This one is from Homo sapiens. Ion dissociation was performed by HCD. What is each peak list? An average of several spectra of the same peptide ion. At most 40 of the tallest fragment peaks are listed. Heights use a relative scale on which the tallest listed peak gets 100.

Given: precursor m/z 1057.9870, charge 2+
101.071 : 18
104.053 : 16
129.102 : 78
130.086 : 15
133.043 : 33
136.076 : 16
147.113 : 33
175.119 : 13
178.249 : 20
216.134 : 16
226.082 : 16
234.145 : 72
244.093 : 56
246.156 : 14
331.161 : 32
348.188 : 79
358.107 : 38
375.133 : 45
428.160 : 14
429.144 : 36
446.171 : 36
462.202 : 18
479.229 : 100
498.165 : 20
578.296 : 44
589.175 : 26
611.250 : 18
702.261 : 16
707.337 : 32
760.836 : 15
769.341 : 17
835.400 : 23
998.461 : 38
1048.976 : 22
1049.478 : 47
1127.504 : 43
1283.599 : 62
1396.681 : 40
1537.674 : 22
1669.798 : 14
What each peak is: a1 (101.071); M immonium (104.053); y1-H2O (129.102); y1-NH3 (130.086); C(cam) immonium (133.043); Y immonium (136.076); y1 (147.113); y2-H2O (216.134); b2-H2O (226.082); y2 (234.145); b2 (244.093); y3-NH3 (331.161); y3 (348.188); b3-NH3 (358.107); b3 (375.133); b4-H2O (428.160); b4-NH3 (429.144); b4 (446.171); y4-NH3 (462.202); y4 (479.229); y5 (578.296); b5-NH3 (589.175); b6-NH3 (702.261); y6 (707.337); b12-NH3++ (760.836); b12++ (769.341); y7 (835.400); y8 (998.461); prec-H2O++ (1048.976); prec-NH3++ (1049.478); y9 (1127.504); y10 (1283.599); y11 (1396.681); b12 (1537.674); y13 (1669.798)
Match: QDMAC[Carbamidomethyl]LIREYQEVMNSK
Confidence: very high
Alternatives: none in contention
Monoisotopic mass: 2113.9595 Da | Matched intensity: 94%